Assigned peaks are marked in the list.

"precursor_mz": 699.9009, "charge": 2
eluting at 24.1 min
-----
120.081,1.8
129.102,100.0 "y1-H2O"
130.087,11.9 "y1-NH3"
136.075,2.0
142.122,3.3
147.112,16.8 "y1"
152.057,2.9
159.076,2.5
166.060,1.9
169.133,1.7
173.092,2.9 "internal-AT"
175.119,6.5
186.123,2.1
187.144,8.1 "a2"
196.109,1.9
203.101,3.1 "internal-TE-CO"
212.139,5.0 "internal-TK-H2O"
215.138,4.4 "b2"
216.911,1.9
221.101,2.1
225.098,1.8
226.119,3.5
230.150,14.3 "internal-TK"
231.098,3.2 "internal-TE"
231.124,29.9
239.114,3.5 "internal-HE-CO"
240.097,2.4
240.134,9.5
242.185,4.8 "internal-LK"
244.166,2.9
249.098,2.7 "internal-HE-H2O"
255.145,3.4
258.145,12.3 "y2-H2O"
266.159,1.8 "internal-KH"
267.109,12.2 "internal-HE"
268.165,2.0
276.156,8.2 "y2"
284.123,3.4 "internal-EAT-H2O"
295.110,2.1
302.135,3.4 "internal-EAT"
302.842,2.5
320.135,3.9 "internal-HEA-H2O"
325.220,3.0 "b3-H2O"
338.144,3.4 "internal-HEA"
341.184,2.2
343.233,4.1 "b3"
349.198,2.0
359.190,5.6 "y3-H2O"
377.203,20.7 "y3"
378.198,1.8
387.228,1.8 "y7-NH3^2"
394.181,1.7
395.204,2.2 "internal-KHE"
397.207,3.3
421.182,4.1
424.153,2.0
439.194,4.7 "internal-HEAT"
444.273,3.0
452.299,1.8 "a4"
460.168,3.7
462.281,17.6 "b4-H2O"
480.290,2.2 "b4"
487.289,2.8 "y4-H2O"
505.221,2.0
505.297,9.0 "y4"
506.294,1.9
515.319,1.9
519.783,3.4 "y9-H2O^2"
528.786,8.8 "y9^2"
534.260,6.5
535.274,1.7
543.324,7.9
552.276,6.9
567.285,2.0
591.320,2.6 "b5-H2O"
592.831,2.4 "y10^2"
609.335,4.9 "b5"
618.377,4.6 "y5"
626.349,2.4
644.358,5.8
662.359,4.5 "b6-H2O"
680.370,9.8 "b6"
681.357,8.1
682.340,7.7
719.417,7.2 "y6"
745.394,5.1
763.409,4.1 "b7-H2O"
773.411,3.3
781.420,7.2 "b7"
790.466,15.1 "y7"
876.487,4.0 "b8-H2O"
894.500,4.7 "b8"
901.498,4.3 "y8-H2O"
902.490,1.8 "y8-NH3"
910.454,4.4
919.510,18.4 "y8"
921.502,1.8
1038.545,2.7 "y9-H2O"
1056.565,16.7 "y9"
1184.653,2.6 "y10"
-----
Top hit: LTKHEATLKTEK (99%)
Modified residues: none
Formula: C61H107N17O20
Calculated mass: 1397.7878 Da
Error: -0.4 ppm
Share of listed intensity explained: 70%
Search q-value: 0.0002
Neutral mass: 1397.787 Da
Residues whose order the peaks leave open: L1-T2

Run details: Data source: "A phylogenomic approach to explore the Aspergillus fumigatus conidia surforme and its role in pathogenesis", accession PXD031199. Sample details: material: conidial surface peptides (trypsin shaving); medium: potato dextrose agar. Digestion enzyme: trypsin. Spectrometer: Q Exactive HF.